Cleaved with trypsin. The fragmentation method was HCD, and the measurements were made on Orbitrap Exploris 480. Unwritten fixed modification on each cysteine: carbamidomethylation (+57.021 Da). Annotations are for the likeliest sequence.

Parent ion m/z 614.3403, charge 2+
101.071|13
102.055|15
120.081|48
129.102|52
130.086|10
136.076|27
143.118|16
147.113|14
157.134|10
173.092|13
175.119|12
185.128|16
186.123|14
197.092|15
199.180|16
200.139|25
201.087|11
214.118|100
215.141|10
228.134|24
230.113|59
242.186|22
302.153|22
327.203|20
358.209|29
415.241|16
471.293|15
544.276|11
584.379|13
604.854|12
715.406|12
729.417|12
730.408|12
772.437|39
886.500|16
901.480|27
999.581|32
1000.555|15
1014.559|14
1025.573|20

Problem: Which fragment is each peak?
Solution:
y2 +PN: 230.113
y3 +K: 358.209
y4 +L: 471.293
y5 +I: 584.379
y6 +M: 715.406
y7 +G: 772.437
y8 +E: 901.480
y9 +L: 1014.559
b2 +VN: 214.118
b3 +L: 327.203
b2-NH3: 197.092
a2: 186.123
internal NL-CO: 200.139
internal NL: 228.134
internal LK: 242.186
internal GMI: 302.153
Imm-E: 102.055

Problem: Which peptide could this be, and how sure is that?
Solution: VNLEGMILKPN (confident)

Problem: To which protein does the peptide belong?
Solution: Fructose-bisphosphate aldolase (RL4012, Q1MC30, Rhizobium johnstonii), residues 205 to 215; number of other genes with the same peptide: 10.